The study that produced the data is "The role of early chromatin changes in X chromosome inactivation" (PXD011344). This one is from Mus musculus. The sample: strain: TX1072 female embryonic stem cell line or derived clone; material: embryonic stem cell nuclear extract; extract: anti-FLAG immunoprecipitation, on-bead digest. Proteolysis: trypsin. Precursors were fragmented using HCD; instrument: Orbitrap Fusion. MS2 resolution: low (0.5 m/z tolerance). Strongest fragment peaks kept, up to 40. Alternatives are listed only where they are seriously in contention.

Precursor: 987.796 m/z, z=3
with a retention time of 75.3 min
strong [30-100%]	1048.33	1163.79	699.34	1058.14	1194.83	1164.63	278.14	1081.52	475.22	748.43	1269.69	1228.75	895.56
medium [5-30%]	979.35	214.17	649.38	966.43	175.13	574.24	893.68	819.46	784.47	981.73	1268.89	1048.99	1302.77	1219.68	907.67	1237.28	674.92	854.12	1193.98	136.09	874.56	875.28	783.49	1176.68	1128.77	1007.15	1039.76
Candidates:
- TEQFEAEGLHPAGDMPGIDFAVATQSSR, probability 0.90
PTMs: none
Elemental formula: C127H193N35O45S
Monoisotopic mass: 2960.3611 Da
Intensity explained: 39%
From protein: Centriole and centriolar satellite protein OFD1 (Ofd1, Q80Z25)
Position in protein: 844-871
Organism: Mus musculus
Order not fixed by the main ion series: T1-F4, E7-L9, H10-M15, P16-G17, A23-S27
Annotated peaks:
  175.13 y1
  649.38 y6
  748.43 y7
  819.46 y8
  966.43 y9
  1081.52 y10
  1194.83 y11
  674.92 y13++
  979.35 y19++
  1128.77 y22++
  1163.79 y23++
  1228.75 y24++
  1176.68 y11-H2O
  1219.68 y24-H2O++
  875.28 b8-NH3 or b17-H2O++
  981.73 p-H2O+++